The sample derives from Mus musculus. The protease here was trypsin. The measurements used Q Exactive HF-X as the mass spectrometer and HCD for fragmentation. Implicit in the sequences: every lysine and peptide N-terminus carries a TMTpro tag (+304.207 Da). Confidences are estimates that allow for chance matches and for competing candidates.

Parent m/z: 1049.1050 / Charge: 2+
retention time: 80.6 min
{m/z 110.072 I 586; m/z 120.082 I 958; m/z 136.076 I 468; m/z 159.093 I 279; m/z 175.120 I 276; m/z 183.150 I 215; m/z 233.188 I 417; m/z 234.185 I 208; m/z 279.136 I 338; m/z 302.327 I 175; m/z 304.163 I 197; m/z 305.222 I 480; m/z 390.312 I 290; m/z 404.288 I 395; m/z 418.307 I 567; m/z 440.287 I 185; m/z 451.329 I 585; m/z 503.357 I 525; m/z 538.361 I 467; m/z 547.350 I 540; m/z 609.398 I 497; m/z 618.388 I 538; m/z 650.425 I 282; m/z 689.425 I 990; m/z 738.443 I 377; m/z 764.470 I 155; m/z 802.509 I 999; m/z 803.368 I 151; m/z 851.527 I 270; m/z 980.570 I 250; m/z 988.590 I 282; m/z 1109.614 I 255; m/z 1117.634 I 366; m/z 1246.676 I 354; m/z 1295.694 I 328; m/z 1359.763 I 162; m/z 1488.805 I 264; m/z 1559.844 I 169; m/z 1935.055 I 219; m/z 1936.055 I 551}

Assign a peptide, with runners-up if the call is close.
IEAALWEEIEASK, 0.99

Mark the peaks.
Imm-W 159.093
a1 390.312
b1 418.307
y1 451.329
y2 538.361
b2 547.350
y3 609.398
b3 618.388
b4 689.425
y4 738.443
b5 802.509
y5 851.527
y6 980.570
b6 988.590
y7 1109.614
b7 1117.634
b8 1246.676
y8 1295.694
b9 1359.763
b10 1488.805
b11 1559.844